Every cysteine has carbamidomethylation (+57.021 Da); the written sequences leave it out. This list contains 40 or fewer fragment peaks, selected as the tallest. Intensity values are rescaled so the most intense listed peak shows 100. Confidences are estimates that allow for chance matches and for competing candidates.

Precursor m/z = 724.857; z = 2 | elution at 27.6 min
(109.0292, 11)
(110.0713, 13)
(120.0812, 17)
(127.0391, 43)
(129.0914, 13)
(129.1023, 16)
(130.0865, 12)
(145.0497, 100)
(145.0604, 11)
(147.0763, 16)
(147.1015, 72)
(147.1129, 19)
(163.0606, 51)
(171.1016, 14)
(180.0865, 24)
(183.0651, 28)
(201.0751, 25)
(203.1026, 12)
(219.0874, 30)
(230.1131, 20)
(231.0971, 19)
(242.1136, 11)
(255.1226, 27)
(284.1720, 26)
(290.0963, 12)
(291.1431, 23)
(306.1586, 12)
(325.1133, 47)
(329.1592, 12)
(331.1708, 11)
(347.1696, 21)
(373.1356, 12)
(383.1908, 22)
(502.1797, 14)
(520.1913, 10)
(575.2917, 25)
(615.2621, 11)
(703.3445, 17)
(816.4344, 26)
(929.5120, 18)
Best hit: SSDTEILQYQHK (almost certain)
Formula: C62H97N17O23
Calculated mass: 1447.6943 Da
Share of listed intensity explained: 27%
Bonds covered: 7 of 11
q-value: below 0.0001
Residues whose order the peaks leave open: S1-D3, T4-E5, Y9-Q10
Peak assignments: 110.0713 is imm. H; 129.1023 is y1-18; 130.0865 is y1-17; 147.0763 is a2; 147.1129 is y1; 284.1720 is y2; 290.0963 is b3; 373.1356 is b4-18; 502.1797 is b5-18; 520.1913 is b5; 575.2917 is y4; 615.2621 is b6-18; 703.3445 is y5; 816.4344 is y6; 929.5120 is y7

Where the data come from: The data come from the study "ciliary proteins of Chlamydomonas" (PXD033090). The biological material was derived from Chlamydomonas reinhardtii. Enzymatic digestion was performed using trypsin. Fragment spectra were generated by HCD and measured on Q Exactive HF.